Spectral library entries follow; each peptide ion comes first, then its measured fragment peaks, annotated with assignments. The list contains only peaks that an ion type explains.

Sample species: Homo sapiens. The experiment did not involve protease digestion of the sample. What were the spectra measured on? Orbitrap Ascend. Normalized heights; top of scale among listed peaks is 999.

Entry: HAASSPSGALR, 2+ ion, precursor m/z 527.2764
110.070	999	H immonium
175.120	114	y(1)
181.109	203	a(2)
209.104	674	b(2)
262.131	101	b(3)-H2O
518.276	220	p-H2O++
600.349	121	y(6)
687.381	177	y(7)
774.411	257	y(8)
845.453	873	y(9)
916.484	560	y(10)
Certainty: secure, 99%

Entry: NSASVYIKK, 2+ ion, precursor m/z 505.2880
129.102	138	y(1)-H2O
130.086	57	y(1)-NH3
136.076	51	Y immonium
147.113	53	y(1)
159.113	36	internal SV-CO
184.072	38	b(2)-H2O
185.056	54	b(2)-NH3
187.108	232	internal SV
202.082	225	b(2)
242.187	43	internal IK
255.110	51	b(3)-H2O
256.093	56	b(3)-NH3
257.197	33	y(2)-H2O
273.120	137	b(3)
275.208	184	y(2)
342.141	47	b(4)-H2O
350.171	51	internal SVY
388.291	56	y(3)
421.208	46	internal ASVY
496.285	144	p-H2O++
551.356	214	y(4)
650.424	180	y(5)
737.457	812	y(6)
808.494	999	y(7)
895.525	637	y(8)
Certainty: secure, 99%

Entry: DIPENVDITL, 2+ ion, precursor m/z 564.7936
132.102	192	y(1)
186.124	21	internal NV-CO
199.108	37	internal PE-CO
201.124	999	a(2)
214.119	23	internal NV
215.139	104	y(2)-H2O
227.103	98	internal PE
229.119	93	b(2)
233.150	556	y(2)
329.146	43	internal NVD
330.167	35	internal DIT
341.146	245	internal PEN
440.214	260	internal PENV
442.232	31	internal NVDI
443.249	23	y(4)-H2O
541.265	17	a(5)
555.241	731	internal PENVD
569.257	22	b(5)
640.331	73	a(6)
650.313	38	b(6)-H2O
651.300	140	b(6)-NH3
668.326	404	b(6)
766.326	30	b(7)-NH3
783.354	136	b(7)
879.409	22	b(8)-NH3
882.458	160	y(8)-H2O
896.437	100	b(8)
900.467	205	y(8)
997.491	43	b(9)
Certainty: secure, 99%

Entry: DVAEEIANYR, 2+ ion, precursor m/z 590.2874
136.076	78	Y immonium
173.092	82	internal AE-CO
175.119	98	y(1)
187.108	871	a(2)
201.087	134	internal AE
215.103	179	b(2)
215.139	238	internal EI-CO
225.124	84	internal EI-H2O
243.134	249	internal EI
259.093	35	internal EE
286.139	122	b(3)
330.130	100	internal AEE
338.181	43	y(2)
415.181	49	b(4)
452.226	92	y(3)
523.263	433	y(4)
544.226	43	b(5)
636.347	403	y(5)
747.377	50	y(6)-H2O
765.391	652	y(6)
876.425	46	y(7)-H2O
894.431	597	y(7)
965.470	999	y(8)
Certainty: secure, 99%